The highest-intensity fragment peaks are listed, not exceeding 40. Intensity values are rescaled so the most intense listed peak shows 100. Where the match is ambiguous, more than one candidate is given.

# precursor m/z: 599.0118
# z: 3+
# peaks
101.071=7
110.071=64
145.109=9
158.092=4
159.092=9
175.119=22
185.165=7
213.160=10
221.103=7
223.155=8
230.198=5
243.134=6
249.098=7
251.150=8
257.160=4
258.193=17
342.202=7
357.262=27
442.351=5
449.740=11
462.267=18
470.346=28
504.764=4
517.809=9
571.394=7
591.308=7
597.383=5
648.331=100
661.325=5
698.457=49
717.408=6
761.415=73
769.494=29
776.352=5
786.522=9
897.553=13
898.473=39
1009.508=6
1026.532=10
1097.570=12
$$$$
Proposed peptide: (+144.10)-LVLEVAQHLGESTVR (99%)
Modified residues: an iTRAQ 4-plex tag on the N-terminus
Monoisotopic mass: 1794.0121 Da
Explained intensity: 91%
Taxon: Mus musculus
Neutral mass: 1794.014 Da
Order taken from the database: E4-V5, S12-V14
Annotated peaks: 101.071 (Imm-Q), 110.071 (Imm-H), 145.109 (intact tag), 158.092 (y1-NH3), 175.119 (y1), 185.165 (int. VL-CO), 213.160 (int. VL), 223.155 (int. HL-CO), 230.198 (a1), 243.134 (int. LE), 251.150 (int. HL), 257.160 (y2-NH3), 258.193 (b1), 342.202 (int. VLE), 357.262 (b2), 442.351 (a3), 449.740 (y8^2), 462.267 (y4), 470.346 (b3), 504.764 (y9-H2O^2), 517.809 (b8^2), 591.308 (y5), 648.331 (y6), 698.457 (b5), 761.415 (y7), 769.494 (b6), 897.553 (b7), 898.473 (y8), 1009.508 (y9-NH3), 1026.532 (y9), 1097.570 (y10)

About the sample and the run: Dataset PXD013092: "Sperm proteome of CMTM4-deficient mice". Sample species: Mus musculus. Sample conditions: material: sperm; itraq mix: Cmtm4 knockout and wild type. The proteins underwent trypsin digestion. MS instrument: Q Exactive.